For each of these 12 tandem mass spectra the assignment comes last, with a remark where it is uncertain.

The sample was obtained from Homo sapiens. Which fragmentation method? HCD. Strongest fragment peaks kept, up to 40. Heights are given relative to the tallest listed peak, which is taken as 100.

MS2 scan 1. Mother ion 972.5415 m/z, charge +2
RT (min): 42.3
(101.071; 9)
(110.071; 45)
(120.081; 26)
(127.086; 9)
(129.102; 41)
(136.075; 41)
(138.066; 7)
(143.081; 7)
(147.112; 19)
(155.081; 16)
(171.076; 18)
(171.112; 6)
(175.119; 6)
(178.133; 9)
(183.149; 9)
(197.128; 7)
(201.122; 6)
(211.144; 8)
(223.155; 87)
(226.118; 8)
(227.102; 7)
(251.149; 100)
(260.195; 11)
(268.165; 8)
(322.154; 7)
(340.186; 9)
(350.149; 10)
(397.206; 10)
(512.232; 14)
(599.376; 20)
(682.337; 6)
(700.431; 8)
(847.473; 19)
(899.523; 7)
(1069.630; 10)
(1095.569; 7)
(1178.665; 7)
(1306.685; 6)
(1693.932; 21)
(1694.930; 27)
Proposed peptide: HLPGLEDLGIQATPLELK
ID confidence: strong, 90%
Close rivals: none
Chemical formula: C88H146N22O27 | Intensity explained: 73% | Source protein: NADH dehydrogenase [ubiquinone] 1 alpha subcomplex subunit 9, mitochondrial (NDUFA9, Q16795) | Protein's organism: Homo sapiens | Measured neutral mass: 1943.068 Da | Stretches of unproven order: H1-L2, P3-L8, G9-I10, Q11-A12, P14-E16
Matched peaks: 147.112 y1; 260.195 y2; 599.376 y5; 700.431 y6; 899.523 y8; 1069.630 y10; 1693.932 y16; 847.473 y16(2+); 251.149 b2; 129.102 y1-H2O; 223.155 a2; 127.086 internal PG-CO; 155.081 internal PG; 171.112 internal GL; 183.149 internal LP-CO; 211.144 internal LP; 268.165 internal LPG; 340.186 internal PLE; 397.206 internal PGLE; 512.232 internal PGLED; 101.071 immonium Q; 110.071 immonium H; 1694.930 y16 isotope

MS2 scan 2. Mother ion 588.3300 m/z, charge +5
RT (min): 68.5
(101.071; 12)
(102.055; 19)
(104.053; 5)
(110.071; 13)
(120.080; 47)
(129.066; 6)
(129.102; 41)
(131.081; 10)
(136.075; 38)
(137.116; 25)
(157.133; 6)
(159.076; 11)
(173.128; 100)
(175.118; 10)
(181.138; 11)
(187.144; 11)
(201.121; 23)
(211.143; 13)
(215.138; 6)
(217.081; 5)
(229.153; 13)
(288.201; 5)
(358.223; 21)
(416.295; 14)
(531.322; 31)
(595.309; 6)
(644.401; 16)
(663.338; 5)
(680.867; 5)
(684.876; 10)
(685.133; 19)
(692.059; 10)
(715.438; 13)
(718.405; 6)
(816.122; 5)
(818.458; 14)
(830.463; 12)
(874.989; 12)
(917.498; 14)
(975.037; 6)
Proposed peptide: SLYKNKEIFLRELISNASDALDKIR with an M+1 precursor
ID confidence: moderate, 80%
Close rivals: SLYKN(+0.98)KEIFLRELISNASDALDKIR - very weak, 5%
The extra dalton could be deamidation or an isotope peak.
Source protein: Endoplasmin (HSP90B1, P14625) | Protein's organism: Homo sapiens | Measured neutral mass: 2936.614 Da (M+1 peak)
Matched peaks, assuming the first: 175.118 y1; 288.201 y2; 416.295 y3; 531.322 y4; 644.401 y5; 715.438 y6; 358.223 y6(2+); 830.463 y7; 917.498 y8; 595.309 y11(2+); 692.059 y18(3+); 201.121 b2; 975.037 b16(2+); 173.128 a2; 131.081 internal AS-CO; 159.076 internal AS; 102.055 immonium E; 120.080 immonium F; 136.075 immonium Y

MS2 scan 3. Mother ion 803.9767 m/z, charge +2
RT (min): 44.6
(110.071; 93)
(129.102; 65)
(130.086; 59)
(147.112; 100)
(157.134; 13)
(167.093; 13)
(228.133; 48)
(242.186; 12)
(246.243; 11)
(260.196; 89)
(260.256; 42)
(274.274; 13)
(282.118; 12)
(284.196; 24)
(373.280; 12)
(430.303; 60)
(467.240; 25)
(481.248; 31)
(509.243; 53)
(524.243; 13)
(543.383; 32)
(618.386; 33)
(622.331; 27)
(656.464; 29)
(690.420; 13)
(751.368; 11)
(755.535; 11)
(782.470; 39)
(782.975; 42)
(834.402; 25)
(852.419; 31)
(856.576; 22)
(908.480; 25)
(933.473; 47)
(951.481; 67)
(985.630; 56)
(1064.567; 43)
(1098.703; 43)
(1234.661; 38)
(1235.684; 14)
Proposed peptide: (+43.01)-ALSGHLETVILGLLK
ID confidence: very strong, 99%
Close rivals: none
Chemical formula: C73H127N19O21 | Intensity explained: 84% | Measured neutral mass: 1605.939 Da | Stretches of unproven order: A1-L2, S3-G4
Matched peaks: 147.112 y1; 260.196 y2; 373.280 y3; 430.303 y4; 543.383 y5; 656.464 y6; 755.535 y7; 856.576 y8; 985.630 y9; 1098.703 y10; 618.386 y11(2+); 690.420 y13(2+); 228.133 b2; 509.243 b5; 622.331 b6; 751.368 b7; 852.419 b8; 951.481 b9; 1064.567 b10; 1234.661 b12; 129.102 y1-H2O; 130.086 y1-NH3; 242.186 y2-H2O; 834.402 b8-H2O; 933.473 b9-H2O; 467.240 b9-H2O(2+); 481.248 a5; 282.118 internal SGH; 284.196 internal ILG; 110.071 immonium H

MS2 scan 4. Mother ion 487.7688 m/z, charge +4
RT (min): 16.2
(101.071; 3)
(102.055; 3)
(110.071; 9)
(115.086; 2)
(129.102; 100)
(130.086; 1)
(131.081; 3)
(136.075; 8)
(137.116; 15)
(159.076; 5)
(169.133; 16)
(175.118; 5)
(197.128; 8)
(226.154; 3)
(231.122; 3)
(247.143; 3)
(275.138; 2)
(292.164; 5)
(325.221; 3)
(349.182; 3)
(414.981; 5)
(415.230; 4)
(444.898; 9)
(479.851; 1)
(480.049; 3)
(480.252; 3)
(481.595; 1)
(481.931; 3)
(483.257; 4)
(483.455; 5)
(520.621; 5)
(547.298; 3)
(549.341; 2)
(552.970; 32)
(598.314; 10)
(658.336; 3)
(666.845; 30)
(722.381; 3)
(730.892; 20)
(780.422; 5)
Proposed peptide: YKPVKHGRPGIGATHSSR
ID confidence: strong, 90%
Close rivals: none
Chemical formula: C85H138N30O23 | Intensity explained: 52% | Source protein: Small ribosomal subunit protein uS19 (RPS15, P62841) | Protein's organism: Homo sapiens | Measured neutral mass: 1947.046 Da | Stretches of unproven order: Y1-K2, G7-H15
Matched peaks: 175.118 y1; 349.182 y3; 598.314 y12(2+); 666.845 y13(2+); 444.898 y13(3+); 730.892 y14(2+); 780.422 y15(2+); 520.621 y15(3+); 552.970 y16(3+); 414.981 y16(4+); 292.164 b2; 722.381 y14-NH3(2+); 275.138 b2-NH3; 169.133 internal PV-CO; 197.128 internal PV; 226.154 internal KP; 325.221 internal KPV; 110.071 immonium H; 136.075 immonium Y; 415.230 y16(4+) isotope

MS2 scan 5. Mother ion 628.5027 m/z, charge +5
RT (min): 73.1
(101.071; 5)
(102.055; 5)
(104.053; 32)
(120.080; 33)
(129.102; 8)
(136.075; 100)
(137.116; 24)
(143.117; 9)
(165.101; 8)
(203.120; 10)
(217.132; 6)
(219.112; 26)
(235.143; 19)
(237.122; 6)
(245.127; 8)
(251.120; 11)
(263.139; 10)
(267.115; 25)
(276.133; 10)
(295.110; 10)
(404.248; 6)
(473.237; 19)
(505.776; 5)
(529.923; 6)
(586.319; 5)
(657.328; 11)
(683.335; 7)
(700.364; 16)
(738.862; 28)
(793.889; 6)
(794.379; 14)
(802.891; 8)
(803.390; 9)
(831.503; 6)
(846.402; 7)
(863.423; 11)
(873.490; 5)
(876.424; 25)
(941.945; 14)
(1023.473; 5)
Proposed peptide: PFIDLNYMVYMFQYDSTHGKFHGTVK
ID confidence: very strong, 99%
Close rivals: none
Chemical formula: C147H208N34O39S2 | Intensity explained: 81% | Source protein: Glyceraldehyde-3-phosphate dehydrogenase (GAPDH, P04406) | Protein's organism: Homo sapiens | Measured neutral mass: 3137.477 Da | Stretches of unproven order: P1-F2, I3-D4, M8-V9, D15-T17, G19-H22, G23-K26
Matched peaks: 404.248 y4; 873.490 y8; 505.776 y9(2+); 657.328 y12(2+); 738.862 y13(2+); 802.891 y14(2+); 876.424 y15(2+); 941.945 y16(2+); 1023.473 y17(2+); 245.127 b2; 473.237 b4; 586.319 b5; 700.364 b6; 863.423 b7; 129.102 y1-H2O; 793.889 y14-H2O(2+); 794.379 y14-NH3(2+); 683.335 b6-NH3; 846.402 b7-NH3; 217.132 a2; 235.143 internal VY-CO; 263.139 internal VY; 267.115 internal YM-CO; 276.133 internal FQ; 295.110 internal YM; 101.071 immonium Q; 104.053 immonium M; 120.080 immonium F; 136.075 immonium Y; 803.390 y14(2+) isotope

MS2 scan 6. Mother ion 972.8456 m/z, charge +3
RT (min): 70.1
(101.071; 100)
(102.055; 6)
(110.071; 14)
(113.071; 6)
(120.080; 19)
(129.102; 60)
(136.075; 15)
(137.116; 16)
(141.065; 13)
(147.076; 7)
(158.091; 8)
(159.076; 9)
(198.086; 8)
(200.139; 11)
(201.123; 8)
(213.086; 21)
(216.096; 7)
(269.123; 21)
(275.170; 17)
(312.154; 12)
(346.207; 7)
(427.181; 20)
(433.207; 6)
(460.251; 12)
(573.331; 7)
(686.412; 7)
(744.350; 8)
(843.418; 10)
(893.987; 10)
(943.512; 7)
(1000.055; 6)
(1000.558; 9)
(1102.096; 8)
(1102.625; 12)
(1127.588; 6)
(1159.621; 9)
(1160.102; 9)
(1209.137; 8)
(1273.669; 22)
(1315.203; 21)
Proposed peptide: ASQPDVDGFLVGGASLKPEFVDIINAKQ with an M+1 precursor
ID confidence: strong, 90%
Close rivals: none
Chemical formula: C131H207N33O42 | Intensity explained: 65% | Source protein: Triosephosphate isomerase (TPI1, P60174) | Protein's organism: Homo sapiens | Measured neutral mass: 2915.515 Da (M+1 peak) | Stretches of unproven order: A1-S2, P4-D5, G8-F9, G12-K17, P18-D22
Matched peaks: 147.076 y1; 275.170 y2; 346.207 y3; 460.251 y4; 573.331 y5; 686.412 y6; 1273.669 y11; 893.987 y17(2+); 943.512 y18(2+); 1000.055 y19(2+); 1102.096 y21(2+); 1159.621 y22(2+); 1209.137 y23(2+); 1315.203 y25(2+); 159.076 b2; 141.065 b2-H2O; 269.123 b3-H2O; 198.086 internal GAS-H2O; 216.096 internal GAS; 312.154 internal PDV; 427.181 internal PDVD; 433.207 internal DGFL; 101.071 immonium Q; 102.055 immonium E; 120.080 immonium F; 1000.558 y19(2+) isotope

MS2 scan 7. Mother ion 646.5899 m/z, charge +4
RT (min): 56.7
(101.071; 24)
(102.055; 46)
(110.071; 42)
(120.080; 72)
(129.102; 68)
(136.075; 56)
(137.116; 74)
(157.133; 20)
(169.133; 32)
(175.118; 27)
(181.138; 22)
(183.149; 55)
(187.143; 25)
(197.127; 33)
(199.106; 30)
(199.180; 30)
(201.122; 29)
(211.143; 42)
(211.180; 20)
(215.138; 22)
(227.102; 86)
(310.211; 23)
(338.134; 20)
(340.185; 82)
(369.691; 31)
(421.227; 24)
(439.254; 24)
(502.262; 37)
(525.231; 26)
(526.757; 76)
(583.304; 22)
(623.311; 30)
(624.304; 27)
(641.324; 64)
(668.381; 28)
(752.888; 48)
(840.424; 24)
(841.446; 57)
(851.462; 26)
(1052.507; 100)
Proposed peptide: QQN(+0.98)GIVPIVEPEILPDGDHDLKR
ID confidence: moderate, 80%
Close rivals: QQ(+0.98)NGIVPIVEPEILPDGDHDLKR - very weak, 5%
Positional isomers that this scan does not fully resolve.
Measured neutral mass: 2582.330 Da
Matched peaks, assuming the first: 175.118 y1; 668.381 y5; 840.424 y7; 1052.507 y9; 526.757 y9(2+); 583.304 y10(2+); 752.888 y13(2+); 502.262 y13(3+); 641.324 b6; 851.462 b8; 525.231 b5-NH3; 623.311 b6-H2O; 101.071 a1; 310.211 internal IVP; 340.185 internal PEI; 439.254 internal PIVE; 102.055 immonium E; 110.071 immonium H

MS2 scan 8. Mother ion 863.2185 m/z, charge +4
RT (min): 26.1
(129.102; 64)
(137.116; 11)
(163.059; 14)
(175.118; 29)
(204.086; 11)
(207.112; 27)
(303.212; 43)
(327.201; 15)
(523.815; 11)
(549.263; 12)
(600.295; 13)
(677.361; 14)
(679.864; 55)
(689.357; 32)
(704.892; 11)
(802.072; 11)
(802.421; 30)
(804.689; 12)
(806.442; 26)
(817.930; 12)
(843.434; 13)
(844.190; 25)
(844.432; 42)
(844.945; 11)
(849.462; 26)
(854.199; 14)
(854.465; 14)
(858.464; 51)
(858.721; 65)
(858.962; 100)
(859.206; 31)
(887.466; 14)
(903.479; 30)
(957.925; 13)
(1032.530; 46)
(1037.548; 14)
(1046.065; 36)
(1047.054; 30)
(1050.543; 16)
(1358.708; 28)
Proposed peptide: SFDKAKLKKTETQEKNTLPTKETIEQEKR with an M+1 precursor
ID confidence: moderate, 75%
Close rivals: SFDKAKLKKTETQEKN(+0.98)TLPTKETIEQEKR - very weak, 10%
The extra dalton could be deamidation or an isotope peak.
Source protein: Thymosin beta-10 (TMSB10, P63313) | Protein's organism: Homo sapiens | Measured neutral mass: 3448.845 Da (M+1 peak)
Matched peaks, assuming the first: 175.118 y1; 303.212 y2; 689.357 y5; 802.421 y6; 903.479 y7; 1032.530 y8; 1358.708 y11; 679.864 y11(2+); 844.432 y21(3+); 549.263 b5; 677.361 b6; 523.815 b9(2+); 817.930 b14(2+); 1046.065 b18(2+); 806.442 b21(3+); 849.462 b22(3+); 1037.548 b18-NH3(2+); 207.112 a2; 858.464 precursor-H2O(4+); 858.721 precursor-NH3(4+); 327.201 internal PTK

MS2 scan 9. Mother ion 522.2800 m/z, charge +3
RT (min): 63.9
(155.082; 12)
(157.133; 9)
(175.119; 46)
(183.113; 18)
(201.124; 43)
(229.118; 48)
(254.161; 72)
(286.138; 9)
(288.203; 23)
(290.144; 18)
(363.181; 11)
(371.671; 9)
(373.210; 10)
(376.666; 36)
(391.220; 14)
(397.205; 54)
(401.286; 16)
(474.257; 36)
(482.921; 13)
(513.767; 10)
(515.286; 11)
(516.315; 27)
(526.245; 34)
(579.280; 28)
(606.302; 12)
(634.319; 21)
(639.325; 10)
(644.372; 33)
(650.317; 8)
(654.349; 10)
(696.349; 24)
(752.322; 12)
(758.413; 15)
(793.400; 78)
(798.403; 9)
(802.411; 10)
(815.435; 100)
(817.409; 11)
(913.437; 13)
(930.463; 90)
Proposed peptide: (+43.01)-HRGKLDGNQDLIR
ID confidence: very strong, 98%
Close rivals: none
Chemical formula: C64H109N25O21 | Intensity explained: 39% | Source protein: Isocitrate dehydrogenase [NADP], mitochondrial (IDH2, P48735) | Protein's organism: Homo sapiens | Measured neutral mass: 1563.818 Da | Stretches of unproven order: H1-G3, K4-L5
Matched peaks: 175.119 y1; 288.203 y2; 401.286 y3; 516.315 y4; 644.372 y5; 758.413 y6; 815.435 y7; 930.463 y8; 391.220 y10(3+); 639.325 b11(2+); 798.403 y7-NH3; 913.437 y8-NH3; 513.767 y9-NH3(2+); 286.138 internal LDG

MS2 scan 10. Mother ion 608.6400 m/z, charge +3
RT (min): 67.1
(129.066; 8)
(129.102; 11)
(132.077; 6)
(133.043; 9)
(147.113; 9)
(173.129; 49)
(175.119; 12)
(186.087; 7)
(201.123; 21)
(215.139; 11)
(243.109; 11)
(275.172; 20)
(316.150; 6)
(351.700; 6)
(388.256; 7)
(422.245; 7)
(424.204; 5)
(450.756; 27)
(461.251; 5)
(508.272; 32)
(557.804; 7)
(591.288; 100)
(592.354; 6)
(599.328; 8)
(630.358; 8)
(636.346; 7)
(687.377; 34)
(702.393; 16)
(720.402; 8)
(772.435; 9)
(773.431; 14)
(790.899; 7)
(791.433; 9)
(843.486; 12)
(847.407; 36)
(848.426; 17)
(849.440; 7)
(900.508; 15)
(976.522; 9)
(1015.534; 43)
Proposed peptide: EIVHLQAGQC(+57.02)GNQIGAK with an M+1 precursor
ID confidence: moderate, 80%
Close rivals: EIVHLQAGQ(+0.98)C(+57.02)GNQIGAK - very weak, 10%
Measured neutral mass: 1822.898 Da (M+1 peak)
Matched peaks, assuming the first: 147.113 y1; 275.172 y3; 388.256 y4; 630.358 y6; 687.377 y7; 847.407 y8; 424.204 y8(2+); 790.899 y15(2+); 592.354 b5; 720.402 b6; 791.433 b7; 976.522 b9; 129.102 y1-H2O; 201.123 y2-NH3; 461.251 b4-H2O; 702.393 b6-H2O; 351.700 b6-H2O(2+); 773.431 b7-H2O; 215.139 a2; 133.043 immonium C(cam)

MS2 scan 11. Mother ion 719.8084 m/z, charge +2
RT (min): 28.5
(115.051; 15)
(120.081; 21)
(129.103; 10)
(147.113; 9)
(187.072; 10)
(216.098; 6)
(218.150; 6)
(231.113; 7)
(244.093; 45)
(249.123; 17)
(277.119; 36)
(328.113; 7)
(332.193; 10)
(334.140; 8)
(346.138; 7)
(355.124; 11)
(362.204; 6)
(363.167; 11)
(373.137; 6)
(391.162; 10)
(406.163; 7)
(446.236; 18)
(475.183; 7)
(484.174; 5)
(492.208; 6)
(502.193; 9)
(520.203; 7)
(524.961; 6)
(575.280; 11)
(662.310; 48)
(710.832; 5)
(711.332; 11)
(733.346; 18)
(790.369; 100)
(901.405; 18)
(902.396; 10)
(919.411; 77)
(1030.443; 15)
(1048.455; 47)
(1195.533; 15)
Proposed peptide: GGEFEEGASENNAK
ID confidence: very strong, 99%
Close rivals: none
Chemical formula: C58H87N17O26 | Intensity explained: 87% | Source protein: 17S U2 SnRNP complex component HTATSF1 (HTATSF1, O43719) | Protein's organism: Homo sapiens | Measured neutral mass: 1437.602 Da | Stretches of unproven order: none
Matched peaks: 147.113 y1; 218.150 y2; 332.193 y3; 446.236 y4; 575.280 y5; 662.310 y6; 733.346 y7; 790.369 y8; 919.411 y9; 1048.455 y10; 1195.533 y11; 115.051 b2; 244.093 b3; 391.162 b4; 520.203 b5; 129.103 y1-H2O; 901.405 y9-H2O; 1030.443 y10-H2O; 502.193 b5-H2O; 216.098 a3; 363.167 a4; 492.208 a5; 187.072 internal GE; 249.123 internal EF-CO; 277.119 internal EF; 334.140 internal GEF; 406.163 internal EFE; 120.081 immonium F

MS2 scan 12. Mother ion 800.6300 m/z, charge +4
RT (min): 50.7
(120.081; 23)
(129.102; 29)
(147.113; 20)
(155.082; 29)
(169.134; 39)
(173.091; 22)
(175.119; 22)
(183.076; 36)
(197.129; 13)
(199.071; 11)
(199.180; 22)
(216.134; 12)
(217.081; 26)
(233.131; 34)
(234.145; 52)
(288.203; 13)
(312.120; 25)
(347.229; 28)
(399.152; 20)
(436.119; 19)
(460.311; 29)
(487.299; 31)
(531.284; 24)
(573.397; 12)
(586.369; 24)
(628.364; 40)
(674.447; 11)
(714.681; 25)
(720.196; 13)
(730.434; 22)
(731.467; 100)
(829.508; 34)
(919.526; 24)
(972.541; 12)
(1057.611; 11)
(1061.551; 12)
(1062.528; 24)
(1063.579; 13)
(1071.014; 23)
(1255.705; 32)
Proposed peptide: SESC(+57.02)DC(+57.02)LQGFQLTHSLGGGTGSGMGTLLISK with an M+1 precursor
ID confidence: strong, 90%
Close rivals: none
Chemical formula: C132H216N38O48S3 | Intensity explained: 39% | Measured neutral mass: 3198.491 Da (M+1 peak) | Stretches of unproven order: S1-E2, S3-T20, G21-S22, G23-M24
Matched peaks: 147.113 y1; 234.145 y2; 347.229 y3; 460.311 y4; 573.397 y5; 674.447 y6; 731.467 y7; 919.526 y9; 1063.579 y11; 217.081 b2; 129.102 y1-H2O; 216.134 y2-H2O; 199.071 b2-H2O; 120.081 immonium F